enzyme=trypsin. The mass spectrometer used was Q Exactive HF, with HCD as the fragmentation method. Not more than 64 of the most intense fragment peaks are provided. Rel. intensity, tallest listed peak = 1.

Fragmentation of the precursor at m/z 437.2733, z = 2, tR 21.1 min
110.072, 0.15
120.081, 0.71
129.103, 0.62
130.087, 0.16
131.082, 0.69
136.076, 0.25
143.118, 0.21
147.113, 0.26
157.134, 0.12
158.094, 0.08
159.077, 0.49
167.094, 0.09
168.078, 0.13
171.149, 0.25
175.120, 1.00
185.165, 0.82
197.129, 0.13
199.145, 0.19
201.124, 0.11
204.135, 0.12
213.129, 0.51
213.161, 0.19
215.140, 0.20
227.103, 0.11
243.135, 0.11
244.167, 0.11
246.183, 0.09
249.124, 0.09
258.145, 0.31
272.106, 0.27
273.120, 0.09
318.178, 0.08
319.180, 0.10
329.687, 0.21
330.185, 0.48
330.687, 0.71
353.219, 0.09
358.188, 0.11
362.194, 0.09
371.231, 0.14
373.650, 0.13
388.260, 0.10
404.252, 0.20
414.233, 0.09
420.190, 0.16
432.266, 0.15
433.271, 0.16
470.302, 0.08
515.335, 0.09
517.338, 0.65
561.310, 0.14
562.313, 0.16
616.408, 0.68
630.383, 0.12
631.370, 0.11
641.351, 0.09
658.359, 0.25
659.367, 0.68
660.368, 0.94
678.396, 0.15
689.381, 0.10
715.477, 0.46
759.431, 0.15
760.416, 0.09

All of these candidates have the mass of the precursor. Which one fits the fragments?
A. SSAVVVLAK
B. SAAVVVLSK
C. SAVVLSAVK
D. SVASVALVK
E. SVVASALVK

Option: C; peptide: SAVVLSAVK. The counts of b and y ions that match are 1 for A, 3 for B, 9 for C, 4 for D and 3 for E.

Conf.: very high, 99%
Assigned peaks: 129.103 = y1-18; 130.087 = y1-17; 131.082 = a2; 147.113 = y1; 159.077 = b2; 246.183 = y2; 258.145 = b3; 371.231 = int(VLSA); 404.252 = y4; 470.302 = b5; 517.338 = y5; 616.408 = y6; 715.477 = y7